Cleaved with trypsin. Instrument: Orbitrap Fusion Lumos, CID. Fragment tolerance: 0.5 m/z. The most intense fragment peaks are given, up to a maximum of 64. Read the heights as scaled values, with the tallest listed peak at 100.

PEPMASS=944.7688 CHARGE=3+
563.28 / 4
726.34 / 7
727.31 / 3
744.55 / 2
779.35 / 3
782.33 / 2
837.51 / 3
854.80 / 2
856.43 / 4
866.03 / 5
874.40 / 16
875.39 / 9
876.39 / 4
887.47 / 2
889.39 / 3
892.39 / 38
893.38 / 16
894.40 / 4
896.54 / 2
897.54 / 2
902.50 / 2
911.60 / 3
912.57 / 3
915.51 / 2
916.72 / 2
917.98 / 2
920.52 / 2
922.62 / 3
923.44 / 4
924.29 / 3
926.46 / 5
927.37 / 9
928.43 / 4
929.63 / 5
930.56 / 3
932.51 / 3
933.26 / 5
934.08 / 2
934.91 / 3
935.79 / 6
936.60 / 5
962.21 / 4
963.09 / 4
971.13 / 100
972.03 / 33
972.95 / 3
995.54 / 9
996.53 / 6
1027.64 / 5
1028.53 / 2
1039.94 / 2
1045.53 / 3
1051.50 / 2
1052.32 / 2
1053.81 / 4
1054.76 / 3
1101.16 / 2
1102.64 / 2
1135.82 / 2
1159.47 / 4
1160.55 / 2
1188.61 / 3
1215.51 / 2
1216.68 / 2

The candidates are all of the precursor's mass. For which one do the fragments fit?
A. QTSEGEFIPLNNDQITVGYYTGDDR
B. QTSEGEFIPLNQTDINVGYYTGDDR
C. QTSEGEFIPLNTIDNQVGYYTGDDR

Answer: B
Matched b and y ions: 13 for A, 15 for B and 13 for C.

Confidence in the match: 99%
Ion assignments: y5 563.28 | y6 726.34 | y6 isotope 727.31 | b7 779.35 | b8-18 874.40 | y7 889.39 | b8 892.39 | b8 isotope 893.38 | y17^2 971.13 | b10 1102.64 | y10 1159.47 | y10 isotope 1160.55 | b11 1216.68